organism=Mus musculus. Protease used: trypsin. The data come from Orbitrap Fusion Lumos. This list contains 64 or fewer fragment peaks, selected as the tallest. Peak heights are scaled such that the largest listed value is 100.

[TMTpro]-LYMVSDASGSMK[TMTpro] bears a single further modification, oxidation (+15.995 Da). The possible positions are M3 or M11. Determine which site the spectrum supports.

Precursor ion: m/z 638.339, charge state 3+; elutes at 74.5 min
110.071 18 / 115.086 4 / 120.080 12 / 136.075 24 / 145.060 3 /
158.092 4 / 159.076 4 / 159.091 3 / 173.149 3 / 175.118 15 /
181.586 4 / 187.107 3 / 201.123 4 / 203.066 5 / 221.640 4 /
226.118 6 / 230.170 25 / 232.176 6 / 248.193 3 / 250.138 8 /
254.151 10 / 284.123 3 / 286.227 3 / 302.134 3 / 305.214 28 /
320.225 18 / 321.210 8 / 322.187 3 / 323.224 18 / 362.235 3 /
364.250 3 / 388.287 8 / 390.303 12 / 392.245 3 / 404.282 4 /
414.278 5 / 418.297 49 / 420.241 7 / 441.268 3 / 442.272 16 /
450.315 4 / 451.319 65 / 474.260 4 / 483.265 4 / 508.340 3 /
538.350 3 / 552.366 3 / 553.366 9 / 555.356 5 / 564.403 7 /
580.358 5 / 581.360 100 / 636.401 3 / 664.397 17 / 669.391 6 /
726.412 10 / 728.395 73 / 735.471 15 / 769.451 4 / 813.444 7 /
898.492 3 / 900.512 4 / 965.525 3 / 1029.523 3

y4 at 726.412, b3 at 728.395 and y5 at 813.444 will fit M3 but will not fit M11. The residue carrying it is M3: [TMTpro]-LYM[Oxidation]VSDASGSMK[TMTpro].

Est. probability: 99%
Identified fragments:
- 136.075: immonium Y
- 145.060: SG internal
- 159.076: AS internal
- 187.107: VS internal
- 203.066: SD internal
- 284.123: VSD-H2O internal
- 302.134: VSD internal
- 305.214: intact tag
- 390.303: a1
- 418.297: b1
- 451.319: y1
- 553.366: a2
- 581.360: b2
- 664.397: b3-CH4SO
- 669.391: y3
- 726.412: y4
- 728.395: b3
- 813.444: y5
- 965.525: b6-CH4SO
- 1029.523: b6